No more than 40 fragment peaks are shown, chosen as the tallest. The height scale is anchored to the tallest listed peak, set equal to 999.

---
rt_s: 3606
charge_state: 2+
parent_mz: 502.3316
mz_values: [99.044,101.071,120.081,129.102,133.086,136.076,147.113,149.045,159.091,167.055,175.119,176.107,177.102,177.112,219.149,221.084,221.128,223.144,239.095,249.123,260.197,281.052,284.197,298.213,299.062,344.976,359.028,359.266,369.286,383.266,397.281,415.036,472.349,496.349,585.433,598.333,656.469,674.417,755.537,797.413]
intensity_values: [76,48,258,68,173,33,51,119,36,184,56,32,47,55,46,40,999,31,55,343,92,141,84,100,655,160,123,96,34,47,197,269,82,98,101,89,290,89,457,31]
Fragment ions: 147.113 [y(1)] | 260.197 [y(2)] | 359.266 [y(3)] | 472.349 [y(4)] | 585.433 [y(5)] | 656.469 [y(6)] | 755.537 [y(7)] | 249.123 [b(2)] | 129.102 [y(1)-H2O] | 221.128 [a(2)] | 284.197 [internal-VAI] | 298.213 [internal-AIL] | 397.281 [internal-VAIL] | 120.081 [imm. F]
Rank 1: TFVAILVLK (99%)
Molecular formula: C50H86N10O11
Matched intensity: 54%
Cleavages seen: 7 of 8
Order taken from the database: T1-F2

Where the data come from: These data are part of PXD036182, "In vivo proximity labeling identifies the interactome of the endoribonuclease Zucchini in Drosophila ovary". organism=Drosophila melanogaster. Sample details: material: ovary; extract: streptavidin-enriched biotinylated peptides. Enzyme: trypsin. Acquisition details: instrument Orbitrap Eclipse, fragmentation HCD.